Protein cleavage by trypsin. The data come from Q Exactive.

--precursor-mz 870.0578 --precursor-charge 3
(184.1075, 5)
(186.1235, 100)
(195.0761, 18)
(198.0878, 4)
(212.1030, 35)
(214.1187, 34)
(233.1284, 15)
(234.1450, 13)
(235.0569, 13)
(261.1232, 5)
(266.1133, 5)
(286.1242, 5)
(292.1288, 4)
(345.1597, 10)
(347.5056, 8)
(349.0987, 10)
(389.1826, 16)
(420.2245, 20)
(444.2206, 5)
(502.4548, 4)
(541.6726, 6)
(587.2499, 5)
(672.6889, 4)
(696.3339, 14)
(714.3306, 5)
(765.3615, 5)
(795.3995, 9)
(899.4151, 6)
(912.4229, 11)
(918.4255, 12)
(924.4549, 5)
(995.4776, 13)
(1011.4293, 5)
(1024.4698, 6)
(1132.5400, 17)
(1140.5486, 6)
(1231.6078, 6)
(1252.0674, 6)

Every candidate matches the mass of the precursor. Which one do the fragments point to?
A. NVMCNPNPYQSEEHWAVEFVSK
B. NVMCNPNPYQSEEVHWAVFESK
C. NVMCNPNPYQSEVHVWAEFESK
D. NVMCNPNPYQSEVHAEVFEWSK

Answer: D
b and y ions matched in the spectrum: 5 for A, 5 for B, 7 for C and 11 for D.

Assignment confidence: confident
Peak identities: 234.1450 (y(2)) | 420.2245 (y(3)) | 696.3339 (y(5)) | 795.3995 (y(6)) | 924.4549 (y(7)) | 995.4776 (y(8)) | 1132.5400 (y(9)) | 1231.6078 (y(10)) | 918.4255 (y(15)++) | 214.1187 (b(2)) | 345.1597 (b(3)) | 186.1235 (a(2)) | 184.1075 (internal-NP-CO) | 212.1030 (internal-NP) | 233.1284 (internal-PY-CO) | 235.0569 (internal-MC) | 261.1232 (internal-PY) | 292.1288 (internal-YQ) | 349.0987 (internal-MCN) | 389.1826 (internal-PYQ)